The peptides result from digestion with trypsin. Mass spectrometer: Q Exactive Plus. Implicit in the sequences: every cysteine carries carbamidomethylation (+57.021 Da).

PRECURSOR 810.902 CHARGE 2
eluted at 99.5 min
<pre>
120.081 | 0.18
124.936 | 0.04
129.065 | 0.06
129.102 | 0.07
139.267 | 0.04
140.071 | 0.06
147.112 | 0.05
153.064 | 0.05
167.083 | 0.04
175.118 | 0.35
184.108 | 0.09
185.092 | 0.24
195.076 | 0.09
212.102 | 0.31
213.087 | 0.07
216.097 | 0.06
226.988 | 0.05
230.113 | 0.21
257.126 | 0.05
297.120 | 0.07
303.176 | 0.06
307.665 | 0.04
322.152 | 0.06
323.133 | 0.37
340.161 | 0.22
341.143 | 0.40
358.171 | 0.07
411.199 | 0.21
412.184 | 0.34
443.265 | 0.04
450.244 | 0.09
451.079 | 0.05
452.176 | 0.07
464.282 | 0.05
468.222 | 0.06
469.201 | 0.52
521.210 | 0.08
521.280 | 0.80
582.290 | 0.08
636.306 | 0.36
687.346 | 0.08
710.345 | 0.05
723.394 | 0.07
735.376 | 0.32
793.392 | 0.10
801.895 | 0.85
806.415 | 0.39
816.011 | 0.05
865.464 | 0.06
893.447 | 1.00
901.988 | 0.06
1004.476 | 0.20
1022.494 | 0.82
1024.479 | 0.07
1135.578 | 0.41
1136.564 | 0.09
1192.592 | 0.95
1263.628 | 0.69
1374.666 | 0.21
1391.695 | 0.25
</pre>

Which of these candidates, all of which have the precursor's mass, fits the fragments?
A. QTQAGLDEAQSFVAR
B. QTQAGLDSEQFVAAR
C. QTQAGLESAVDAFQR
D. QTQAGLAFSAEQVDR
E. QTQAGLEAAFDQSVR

QTQAGLESAVDAFQR, labeled C. Tally of matched b and y ions: 8 for A, 8 for B, 15 for C, 8 for D and 9 for E.

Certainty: firm
Identified fragments:
- y8, 893.447
- y11, 1192.592
- prec-H2O^2, 801.895
- y9, 1022.494
- y4, 521.280
- y12, 1263.628
- b5-NH3, 469.201
- y10, 1135.578
- b3-NH3, 341.143
- y7, 806.415
- y5, 636.306
- y1, 175.118
- b4-NH3, 412.184
- y6, 735.376
- b2-H2O, 212.102
- y13, 1391.695
- b3-H2O, 340.161
- b2, 230.113
- y13-NH3, 1374.666
- b4-H2O, 411.199
- y9-H2O, 1004.476
- F immonium, 120.081
- y3, 450.244
- b6-NH3, 582.290
- y13-H2O^2, 687.346
- b2-NH3, 213.087
- b3, 358.171
- y2, 303.176
- internal-AG, 129.065
- b5-H2O, 468.222
- b7-H2O, 710.345
- internal-QAG, 257.126